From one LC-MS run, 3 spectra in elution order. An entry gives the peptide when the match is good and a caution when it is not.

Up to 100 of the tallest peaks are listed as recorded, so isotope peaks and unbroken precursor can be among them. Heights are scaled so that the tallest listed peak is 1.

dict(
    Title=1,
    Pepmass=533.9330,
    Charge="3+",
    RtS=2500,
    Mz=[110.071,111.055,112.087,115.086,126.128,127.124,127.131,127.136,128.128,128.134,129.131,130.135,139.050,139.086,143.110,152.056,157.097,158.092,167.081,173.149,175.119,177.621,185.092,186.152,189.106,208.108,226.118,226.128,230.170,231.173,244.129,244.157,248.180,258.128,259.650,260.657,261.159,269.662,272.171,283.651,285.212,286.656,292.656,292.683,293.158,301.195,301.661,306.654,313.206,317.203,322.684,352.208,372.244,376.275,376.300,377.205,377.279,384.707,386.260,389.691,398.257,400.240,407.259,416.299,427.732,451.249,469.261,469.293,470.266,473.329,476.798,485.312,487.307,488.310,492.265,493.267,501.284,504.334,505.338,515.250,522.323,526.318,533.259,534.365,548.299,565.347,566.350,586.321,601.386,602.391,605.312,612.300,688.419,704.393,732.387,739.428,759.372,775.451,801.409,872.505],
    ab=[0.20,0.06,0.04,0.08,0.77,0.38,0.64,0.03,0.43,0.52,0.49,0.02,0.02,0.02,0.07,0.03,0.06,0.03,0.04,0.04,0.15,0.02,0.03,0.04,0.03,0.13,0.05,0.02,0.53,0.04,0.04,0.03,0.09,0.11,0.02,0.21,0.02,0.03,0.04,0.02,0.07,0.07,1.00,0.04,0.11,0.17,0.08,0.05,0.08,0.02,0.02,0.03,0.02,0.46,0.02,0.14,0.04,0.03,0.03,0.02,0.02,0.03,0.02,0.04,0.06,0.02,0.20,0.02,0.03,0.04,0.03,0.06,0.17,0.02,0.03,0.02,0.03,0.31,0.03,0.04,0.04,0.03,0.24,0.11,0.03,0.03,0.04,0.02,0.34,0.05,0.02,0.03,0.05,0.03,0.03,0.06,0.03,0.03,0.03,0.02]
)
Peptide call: (+229.16)-M(+15.99)SS(+79.97)PPSSPQK(+229.16) (confidence 90%); else (+229.16)-M(+15.99)S(+79.97)SPPSSPQK(+229.16) (confidence 10%)
Too few site-determining ions to place the modification firmly.
Share of listed intensity explained: 55%
Protein match: Fibronectin type-III domain-containing protein 3A (FNDC3A, Q9Y2H6)
Peak assignments (best match): 126.128 reporter; 127.131 reporter; 230.170 cleaved tag; 128.134 reporter; 129.131 reporter; 376.275 y1; 128.128 reporter; 127.124 reporter; 601.386 y3; 504.334 y2; 487.307 y2-17; 301.195 y3^2+; 377.205 b1; 688.419 y4; 602.391 y3 iso1; 377.279 y1 iso1; 231.173 cleaved tag iso1; 292.683 y3-17^2+; 775.451 y5; 400.240 b2-64; 612.300 y9^2+; 127.136 reporter; 505.338 y2 iso1; 244.157 y2-17^2+; 488.310 y2-17 iso1; 872.505 y6; 130.135 reporter

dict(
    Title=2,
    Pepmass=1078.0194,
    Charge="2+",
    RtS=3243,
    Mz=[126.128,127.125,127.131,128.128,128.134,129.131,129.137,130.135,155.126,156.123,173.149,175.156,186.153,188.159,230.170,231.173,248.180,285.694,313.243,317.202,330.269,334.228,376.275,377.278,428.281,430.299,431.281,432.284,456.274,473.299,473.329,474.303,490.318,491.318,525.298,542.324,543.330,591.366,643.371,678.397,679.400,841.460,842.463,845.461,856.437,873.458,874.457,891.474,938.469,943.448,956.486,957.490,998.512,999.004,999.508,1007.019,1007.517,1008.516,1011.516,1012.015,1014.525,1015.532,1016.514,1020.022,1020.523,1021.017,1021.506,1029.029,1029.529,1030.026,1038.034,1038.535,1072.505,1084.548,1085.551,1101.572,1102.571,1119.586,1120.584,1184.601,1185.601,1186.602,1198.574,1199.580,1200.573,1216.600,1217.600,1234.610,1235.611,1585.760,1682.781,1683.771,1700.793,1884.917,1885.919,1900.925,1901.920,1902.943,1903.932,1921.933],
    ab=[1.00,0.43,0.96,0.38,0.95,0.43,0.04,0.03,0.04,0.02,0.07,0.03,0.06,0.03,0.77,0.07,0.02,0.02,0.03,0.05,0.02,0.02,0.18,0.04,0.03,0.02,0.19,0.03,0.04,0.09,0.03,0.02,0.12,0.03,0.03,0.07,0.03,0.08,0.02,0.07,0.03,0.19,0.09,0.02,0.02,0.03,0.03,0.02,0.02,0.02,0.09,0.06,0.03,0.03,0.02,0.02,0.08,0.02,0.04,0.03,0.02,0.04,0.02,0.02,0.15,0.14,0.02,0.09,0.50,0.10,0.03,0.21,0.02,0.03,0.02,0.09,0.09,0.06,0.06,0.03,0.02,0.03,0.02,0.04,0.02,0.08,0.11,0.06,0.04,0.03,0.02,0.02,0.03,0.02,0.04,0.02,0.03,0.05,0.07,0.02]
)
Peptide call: (+229.16)-SRSTT(+79.97)ELDDYSTNK(+229.16) (confidence 55%); else (+229.16)-SRST(+79.97)TELDDYSTNK(+229.16) (confidence 30%); else (+229.16)-SRS(+79.97)TTELDDYSTNK(+229.16) (confidence 5%)
Too few site-determining ions to place the modification firmly.
Protein match: LIM domain only protein 7 (LMO7, Q8WWI1)
Peak assignments (best match): 126.128 reporter; 127.131 reporter; 128.134 reporter; 230.170 cleaved tag; 127.125 reporter; 129.131 reporter; 128.128 reporter; 841.460 y5; 376.275 y1; 490.318 y2; 1217.600 b9-98 iso1; 1029.029 parent-98^2+; 956.486 y6; 842.463 y5 iso1; 1101.572 b8-98; 473.299 b2; 1102.571 b8-98 iso1; 591.366 y3; 1216.600 b9-98; 542.324 b3-18; 678.397 y4; 231.173 cleaved tag iso1; 957.490 y6 iso1; 317.202 b1; 377.278 y1 iso1; 129.137 reporter; 456.274 b2-17; 873.458 b6-98; 491.318 y2 iso1; 679.400 y4 iso1; 874.457 b6-98 iso1; 1184.601 y8; 543.330 b3-18 iso1; 1186.602 y8 iso2; 130.135 reporter; 643.371 b4-18; 1185.601 y8 iso1; 474.303 b2 iso1; 938.469 y6-18

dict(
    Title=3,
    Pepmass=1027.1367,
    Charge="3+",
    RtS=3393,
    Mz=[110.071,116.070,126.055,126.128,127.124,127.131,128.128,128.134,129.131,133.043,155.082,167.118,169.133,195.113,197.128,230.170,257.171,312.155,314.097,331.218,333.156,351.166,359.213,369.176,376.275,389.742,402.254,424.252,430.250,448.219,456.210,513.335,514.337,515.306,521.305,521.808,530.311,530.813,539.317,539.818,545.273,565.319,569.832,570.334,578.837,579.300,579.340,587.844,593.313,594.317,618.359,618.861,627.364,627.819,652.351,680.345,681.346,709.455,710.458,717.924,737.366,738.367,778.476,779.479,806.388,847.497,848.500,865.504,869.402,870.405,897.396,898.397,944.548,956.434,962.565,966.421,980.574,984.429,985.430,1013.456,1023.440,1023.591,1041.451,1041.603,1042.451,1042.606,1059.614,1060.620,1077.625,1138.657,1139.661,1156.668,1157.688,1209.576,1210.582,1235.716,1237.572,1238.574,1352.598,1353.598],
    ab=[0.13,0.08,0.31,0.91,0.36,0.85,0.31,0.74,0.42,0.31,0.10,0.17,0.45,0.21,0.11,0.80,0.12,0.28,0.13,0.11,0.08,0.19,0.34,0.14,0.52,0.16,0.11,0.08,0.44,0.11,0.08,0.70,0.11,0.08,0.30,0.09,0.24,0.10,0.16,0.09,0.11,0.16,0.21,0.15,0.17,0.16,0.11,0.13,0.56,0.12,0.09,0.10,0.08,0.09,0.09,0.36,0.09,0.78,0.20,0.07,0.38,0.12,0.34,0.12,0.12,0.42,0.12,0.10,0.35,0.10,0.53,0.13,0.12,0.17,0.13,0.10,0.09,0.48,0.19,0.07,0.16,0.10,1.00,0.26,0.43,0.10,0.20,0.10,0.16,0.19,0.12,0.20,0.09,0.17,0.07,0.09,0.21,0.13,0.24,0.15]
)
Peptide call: (+229.16)-EAYSGC(+57.02)SGPVDSEC(+57.02)PPPPSS(+79.97)PVHK(+229.16) (confidence 99%)
Share of listed intensity explained: 80%
Protein match: Actin filament-associated protein 1 (AFAP1, Q8N556)
Peak assignments: 1041.451 b8; 126.128 reporter; 127.131 reporter; 230.170 cleaved tag; 709.455 y4; 128.134 reporter; 513.335 y2; 593.313 b3; 897.396 b6; 376.275 y1; 984.429 b7; 169.133 PV-28 internal; 430.250 b2; 1042.451 b8 iso1; 129.131 reporter; 737.366 b5; 680.345 b4; 127.124 reporter; 869.402 a6; 778.476 y5-98; 359.213 b1; 128.128 reporter; 133.043 Imm-C(cam); 312.155 PVD internal; 530.311 y8-98^2+; 1352.598 b11; 195.113 PP internal; 1237.572 b10; 710.458 y4 iso1; 1156.668 y9-98; 1059.614 y8-98; 985.430 b7 iso1; 578.837 y9-98^2+; 1209.576 a10; 167.118 PP-28 internal; 956.434 a7; 1023.440 b8-18; 565.319 a3; 579.300 y8^2+; 389.742 y5-98^2+; 1353.598 b11 iso1; 369.176 GPVD internal; 898.397 b6 iso1; 962.565 y7-98; 110.071 Imm-H; 1238.574 b10 iso1; 738.367 b5 iso1; 779.479 y5-98 iso1; 257.171 y2^2+; 594.317 b3 iso1; 331.218 a1; 514.337 y2 iso1; 197.128 PV internal; 579.340 y9-98^2+ iso1; 402.254 a2; 155.082 GP internal; 865.504 y6-98; 870.405 a6 iso1; 966.421 b7-18; 1060.620 y8-98 iso1; 530.813 y8-98^2+ iso1; 681.346 b4 iso1; 652.351 a4; 627.364 y10-98^2+; 1210.582 a10 iso1; 1013.456 a8

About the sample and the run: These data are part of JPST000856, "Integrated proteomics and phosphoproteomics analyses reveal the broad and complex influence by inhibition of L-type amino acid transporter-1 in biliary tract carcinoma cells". Taxon: Homo sapiens. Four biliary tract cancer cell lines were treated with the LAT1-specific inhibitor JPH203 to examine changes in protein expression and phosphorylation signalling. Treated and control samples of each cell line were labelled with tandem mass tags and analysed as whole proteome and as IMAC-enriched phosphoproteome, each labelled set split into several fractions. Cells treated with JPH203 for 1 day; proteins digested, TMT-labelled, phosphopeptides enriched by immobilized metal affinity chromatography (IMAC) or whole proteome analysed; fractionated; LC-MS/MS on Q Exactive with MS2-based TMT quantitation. Conditions of this sample: strain: HuCCT1; material: biliary tract cancer cells; extract: IMAC phosphopeptide enrichment. Proteins were cut into peptides with trypsin. The mass spectrometer used for acquisition was Q Exactive.